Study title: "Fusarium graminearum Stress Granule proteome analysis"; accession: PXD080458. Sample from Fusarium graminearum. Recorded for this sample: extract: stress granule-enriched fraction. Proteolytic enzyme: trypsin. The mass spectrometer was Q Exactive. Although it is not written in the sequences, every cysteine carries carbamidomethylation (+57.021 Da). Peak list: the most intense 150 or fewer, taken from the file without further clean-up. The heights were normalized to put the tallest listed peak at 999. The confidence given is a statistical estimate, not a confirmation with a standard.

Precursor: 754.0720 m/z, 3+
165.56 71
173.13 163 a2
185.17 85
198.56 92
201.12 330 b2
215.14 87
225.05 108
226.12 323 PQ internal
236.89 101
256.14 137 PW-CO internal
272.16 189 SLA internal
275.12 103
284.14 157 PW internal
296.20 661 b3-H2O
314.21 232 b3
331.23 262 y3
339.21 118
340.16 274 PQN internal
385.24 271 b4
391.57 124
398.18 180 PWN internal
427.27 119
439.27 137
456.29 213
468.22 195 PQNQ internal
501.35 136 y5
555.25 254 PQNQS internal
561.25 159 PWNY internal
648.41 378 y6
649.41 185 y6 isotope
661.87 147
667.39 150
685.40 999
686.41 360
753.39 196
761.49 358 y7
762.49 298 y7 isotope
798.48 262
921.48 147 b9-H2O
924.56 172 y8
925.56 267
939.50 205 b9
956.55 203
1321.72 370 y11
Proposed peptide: ISLAPQNQSPWNYLFAVLAK (0.90)
PTMs: none; Chemical formula: C107H162N26O28; Precursor mass error: -4.9 ppm; Cleavages seen: 9 of 19; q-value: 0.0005; Protein match: Protein farnesyltransferase/geranylgeranyltransferase type-1 subunit alpha (FUG_LOCUS355874, A0A4E9DYP1); Protein positions: 558-577; Protein's organism: Gibberella zeae; Order taken from the database: I1-S2, P5-S9, P10-N12, A16-V17, L18-K20